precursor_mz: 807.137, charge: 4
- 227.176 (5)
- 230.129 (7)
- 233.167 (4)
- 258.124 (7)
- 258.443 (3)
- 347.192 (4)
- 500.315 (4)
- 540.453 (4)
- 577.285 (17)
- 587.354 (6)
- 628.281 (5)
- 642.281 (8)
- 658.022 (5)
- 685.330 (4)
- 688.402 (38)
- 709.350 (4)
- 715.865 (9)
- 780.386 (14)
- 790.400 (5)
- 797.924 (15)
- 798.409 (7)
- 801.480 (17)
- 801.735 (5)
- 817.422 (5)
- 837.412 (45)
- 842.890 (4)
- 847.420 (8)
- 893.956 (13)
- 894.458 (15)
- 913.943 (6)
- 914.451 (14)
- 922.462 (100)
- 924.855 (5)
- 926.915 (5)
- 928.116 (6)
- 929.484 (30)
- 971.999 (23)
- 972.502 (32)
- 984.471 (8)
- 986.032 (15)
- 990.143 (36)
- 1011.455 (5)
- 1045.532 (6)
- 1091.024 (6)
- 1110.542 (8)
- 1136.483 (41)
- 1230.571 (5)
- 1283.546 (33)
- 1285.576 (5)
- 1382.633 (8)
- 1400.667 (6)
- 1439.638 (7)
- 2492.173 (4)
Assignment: AWWDRYEEFVGLNEVREAQGNVTEAEK - near certain, 99%
Intensity explained: 64%; Source protein: Mitochondrial potassium channel (Ccdc51, Q3URS9); Protein positions: 78-104; Neutral mass: 3224.519 Da
Fragment annotation: a(2) (230.129), b(2) (258.124), y(3) (347.192), y(5) (577.285), b(9)^2 (642.281), y(13)^2 (715.865), y(14)^2 (780.386), y(7) (790.400), y(15)^2 (837.412), y(8) (847.420), y(16)^2 (893.956), y(16)^2 iso1 (894.458), y(17)-NH3^2 (913.943), y(17)^2 (922.462), y(24)^3 (928.116), y(18)^2 (971.999), y(18)^2 iso1 (972.502), y(25)^3 (990.143), y(19)^2 (1045.532), b(8) (1136.483), b(9) (1283.546), b(10) (1382.633), b(11) (1439.638)

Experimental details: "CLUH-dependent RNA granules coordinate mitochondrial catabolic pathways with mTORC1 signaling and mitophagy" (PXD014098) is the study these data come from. The sample under study is from Mus musculus. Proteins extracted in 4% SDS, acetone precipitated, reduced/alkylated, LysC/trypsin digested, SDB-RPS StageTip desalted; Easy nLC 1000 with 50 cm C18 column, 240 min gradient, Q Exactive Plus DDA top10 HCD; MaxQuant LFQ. Sample conditions: material: primary hepatocytes; genotype: liver-specific Cluh knockout. Proteolysis was carried out with trypsin. Fragmented using HCD.